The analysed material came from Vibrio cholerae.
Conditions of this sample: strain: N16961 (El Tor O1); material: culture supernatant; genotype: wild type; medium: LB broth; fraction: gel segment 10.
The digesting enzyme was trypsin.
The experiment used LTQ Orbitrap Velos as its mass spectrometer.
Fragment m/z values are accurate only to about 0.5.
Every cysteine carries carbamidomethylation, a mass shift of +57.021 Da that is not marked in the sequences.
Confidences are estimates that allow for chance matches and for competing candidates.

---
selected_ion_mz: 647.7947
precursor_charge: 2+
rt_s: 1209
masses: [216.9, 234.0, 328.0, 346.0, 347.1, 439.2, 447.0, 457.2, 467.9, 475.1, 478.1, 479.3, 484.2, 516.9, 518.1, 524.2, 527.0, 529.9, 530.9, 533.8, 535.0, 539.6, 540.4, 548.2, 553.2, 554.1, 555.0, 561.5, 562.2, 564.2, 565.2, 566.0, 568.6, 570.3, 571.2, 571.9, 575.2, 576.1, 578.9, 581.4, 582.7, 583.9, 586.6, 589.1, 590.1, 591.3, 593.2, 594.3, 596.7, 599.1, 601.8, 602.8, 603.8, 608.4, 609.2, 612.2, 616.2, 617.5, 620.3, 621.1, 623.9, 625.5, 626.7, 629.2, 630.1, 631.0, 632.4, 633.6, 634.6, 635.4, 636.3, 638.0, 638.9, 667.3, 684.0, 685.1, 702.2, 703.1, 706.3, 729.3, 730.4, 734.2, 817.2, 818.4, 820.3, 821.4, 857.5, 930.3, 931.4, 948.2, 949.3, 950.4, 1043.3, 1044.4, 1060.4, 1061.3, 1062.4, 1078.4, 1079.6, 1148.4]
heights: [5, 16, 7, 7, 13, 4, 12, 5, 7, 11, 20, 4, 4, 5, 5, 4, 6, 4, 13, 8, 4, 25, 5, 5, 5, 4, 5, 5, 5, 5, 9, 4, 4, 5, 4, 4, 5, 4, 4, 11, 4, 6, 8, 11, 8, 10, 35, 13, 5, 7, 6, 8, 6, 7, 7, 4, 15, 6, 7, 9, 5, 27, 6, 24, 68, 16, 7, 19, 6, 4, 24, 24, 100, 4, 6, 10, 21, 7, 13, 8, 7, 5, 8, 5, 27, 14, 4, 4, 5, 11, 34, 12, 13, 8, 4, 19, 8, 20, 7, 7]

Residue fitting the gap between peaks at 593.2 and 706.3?
Delta = 113.1; match: leucine or isoleucine (L/I) (residue mass 113.1).

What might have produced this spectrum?
DTEENLDMLSK (confidence 99%)

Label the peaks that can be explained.
y2 (234.0), b3-18 (328.0), b3 (346.0), y3 (347.1), a4 (447.0), b4 (475.1), y4 (478.1), y4 isotope (479.3), y9(2+) (539.6), y5-18 (575.2), b5 (589.1), y5 (593.2), y5 isotope (594.3), precursor-18(2+) (638.9), b6-17 (685.1), b6 (702.2), b6 isotope (703.1), y6 (706.3), b7 (817.2), b7 isotope (818.4), y7 (820.3), y7 isotope (821.4), b8-18 (930.3), b8 (948.2), y8 (949.3), y8 isotope (950.4), b9-18 (1043.3), b9-18 isotope (1044.4), y9-18 (1060.4), b9 (1061.3), b9 isotope (1062.4), y9 (1078.4), b10 (1148.4)

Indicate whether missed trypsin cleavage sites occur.
Zero missed sites.